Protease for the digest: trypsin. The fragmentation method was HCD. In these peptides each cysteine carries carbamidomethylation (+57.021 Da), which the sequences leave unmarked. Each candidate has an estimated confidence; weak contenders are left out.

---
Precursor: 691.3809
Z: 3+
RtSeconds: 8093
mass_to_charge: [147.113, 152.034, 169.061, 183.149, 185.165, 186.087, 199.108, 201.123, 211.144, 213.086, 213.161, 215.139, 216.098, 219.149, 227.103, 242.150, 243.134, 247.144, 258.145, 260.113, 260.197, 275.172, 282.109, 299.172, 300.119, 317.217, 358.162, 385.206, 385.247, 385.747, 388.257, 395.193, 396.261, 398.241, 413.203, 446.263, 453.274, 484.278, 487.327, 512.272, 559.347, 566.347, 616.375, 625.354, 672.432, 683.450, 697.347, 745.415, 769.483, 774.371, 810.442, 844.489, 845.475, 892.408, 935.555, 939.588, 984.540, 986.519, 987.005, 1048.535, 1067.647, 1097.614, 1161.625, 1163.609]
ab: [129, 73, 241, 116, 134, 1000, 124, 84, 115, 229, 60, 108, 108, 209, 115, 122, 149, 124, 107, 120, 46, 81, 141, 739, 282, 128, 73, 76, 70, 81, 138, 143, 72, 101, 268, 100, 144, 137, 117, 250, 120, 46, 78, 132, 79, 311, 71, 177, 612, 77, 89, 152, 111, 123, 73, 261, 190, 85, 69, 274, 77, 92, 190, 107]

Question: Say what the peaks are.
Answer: 147.113 is y_1, 317.217 is y_3, 446.263 is y_4, 559.347 is y_5, 672.432 is y_6, 769.483 is y_7, 385.247 is y_7 2+, 939.588 is y_9, 1067.647 is y_10, 243.134 is b_2, 892.408 is b_8, 215.139 is a_2

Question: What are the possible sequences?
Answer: IESQDFTAIQGLPLIELGK (confidence 0.99)

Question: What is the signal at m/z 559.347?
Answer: The peak at m/z 559.347 is assigned to y_5, which represents the last 5 residues (IELGK), charge 1+.